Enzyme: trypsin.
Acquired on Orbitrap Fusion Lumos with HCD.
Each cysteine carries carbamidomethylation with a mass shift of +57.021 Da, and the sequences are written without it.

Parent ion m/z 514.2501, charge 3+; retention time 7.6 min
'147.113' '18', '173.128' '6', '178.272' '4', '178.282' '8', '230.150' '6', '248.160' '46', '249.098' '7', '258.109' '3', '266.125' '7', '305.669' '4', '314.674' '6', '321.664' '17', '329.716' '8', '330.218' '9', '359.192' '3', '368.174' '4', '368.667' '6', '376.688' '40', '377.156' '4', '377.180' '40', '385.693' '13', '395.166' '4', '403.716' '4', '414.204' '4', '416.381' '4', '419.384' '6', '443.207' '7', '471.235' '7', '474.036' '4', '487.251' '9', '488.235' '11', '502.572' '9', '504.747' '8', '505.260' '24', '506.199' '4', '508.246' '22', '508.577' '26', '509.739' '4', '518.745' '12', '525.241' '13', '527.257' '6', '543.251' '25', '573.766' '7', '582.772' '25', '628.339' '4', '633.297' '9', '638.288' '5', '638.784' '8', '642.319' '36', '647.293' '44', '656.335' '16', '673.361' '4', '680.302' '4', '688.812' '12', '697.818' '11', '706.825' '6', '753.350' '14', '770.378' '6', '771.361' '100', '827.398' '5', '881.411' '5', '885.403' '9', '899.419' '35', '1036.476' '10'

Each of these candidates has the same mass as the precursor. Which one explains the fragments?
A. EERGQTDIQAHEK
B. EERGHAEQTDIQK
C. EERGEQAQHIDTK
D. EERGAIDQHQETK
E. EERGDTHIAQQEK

D (EERGAIDQHQETK). Matched ions (b and y): 4 for A, 3 for B, 4 for C, 18 for D and 3 for E.

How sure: almost certain, 99%
What each peak is: b7 = 771.361 | y2 = 248.160 | b11(2+) = 647.293 | y6-H2O(2+) = 376.688 | b7-H2O(2+) = 377.180 | y5 = 642.319 | b8 = 899.419 | p-NH3(3+) = 508.577 | b5 = 543.251 | b10(2+) = 582.772 | y4 = 505.260 | p-H2O(3+) = 508.246 | y1 = 147.113 | y5(2+) = 321.664 | b6 = 656.335 | b7-H2O = 753.350 | b5-H2O = 525.241 | y6(2+) = 385.693 | b12-H2O(2+) = 688.812 | b9(2+) = 518.745 | y4-NH3 = 488.235 | b12(2+) = 697.818 | b9 = 1036.476 | y7 = 885.403 | y4-H2O = 487.251 | b11-NH3(2+) = 638.784 | y12(3+) = 471.235 | b10-H2O(2+) = 573.766 | internal QH = 266.125 | y7(2+) = 443.207 | y2-H2O = 230.150 | y6 = 770.378 | b8-H2O = 881.411 | b11-H2O(2+) = 638.288 | a6 = 628.339 | internal HQE-H2O = 377.156 | internal HQE = 395.166 | b9-H2O(2+) = 509.739 | internal QE = 258.109 | y3-H2O = 359.192